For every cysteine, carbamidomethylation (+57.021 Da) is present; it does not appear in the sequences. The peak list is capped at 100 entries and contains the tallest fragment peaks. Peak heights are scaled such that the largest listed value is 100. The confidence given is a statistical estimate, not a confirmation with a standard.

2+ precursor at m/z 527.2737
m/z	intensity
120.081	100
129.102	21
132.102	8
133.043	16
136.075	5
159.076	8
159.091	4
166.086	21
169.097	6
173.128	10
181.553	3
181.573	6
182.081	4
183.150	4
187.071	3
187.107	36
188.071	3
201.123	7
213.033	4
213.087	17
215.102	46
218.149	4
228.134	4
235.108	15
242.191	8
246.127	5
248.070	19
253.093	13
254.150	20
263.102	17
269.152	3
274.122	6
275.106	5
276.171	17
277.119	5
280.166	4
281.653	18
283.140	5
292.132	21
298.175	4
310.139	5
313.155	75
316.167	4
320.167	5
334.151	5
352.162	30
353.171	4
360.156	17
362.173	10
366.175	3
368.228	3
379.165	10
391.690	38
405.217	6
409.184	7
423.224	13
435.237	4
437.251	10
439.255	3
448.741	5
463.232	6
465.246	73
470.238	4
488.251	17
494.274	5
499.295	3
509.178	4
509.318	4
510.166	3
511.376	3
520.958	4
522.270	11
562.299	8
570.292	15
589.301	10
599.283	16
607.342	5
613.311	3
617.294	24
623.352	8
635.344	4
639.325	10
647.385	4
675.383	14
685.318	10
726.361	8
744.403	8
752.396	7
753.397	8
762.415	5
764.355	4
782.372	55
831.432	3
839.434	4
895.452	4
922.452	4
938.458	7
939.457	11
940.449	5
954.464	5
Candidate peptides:
1. HDVIPISCL, 0.99
Modifications: only the fixed ones; Formula: C46H76N12O14S; Matched intensity: 22%; Protein: Rap1 GTPase-activating protein 1 (RAP1GAP, P47736); Protein positions: 139-147; Stretches of unproven order: H1-D2
Labelled peaks: b4 at 465.246, b3 at 352.162, y2 at 292.132, b5++ at 281.653, imm(C(cam)) at 133.043, b6 at 675.383, b2 at 253.093, a4 at 437.251, y3 at 379.165, y5 at 589.301, b7-H2O at 744.403, b5 at 562.299, y1 at 132.102, y2-H2O at 274.122, b7 at 762.415, b3-H2O at 334.151, b8 at 922.452, a6 at 647.385

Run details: Sample: Homo sapiens. Digestion was done with chymotrypsin. Acquired on Orbitrap Eclipse with HCD.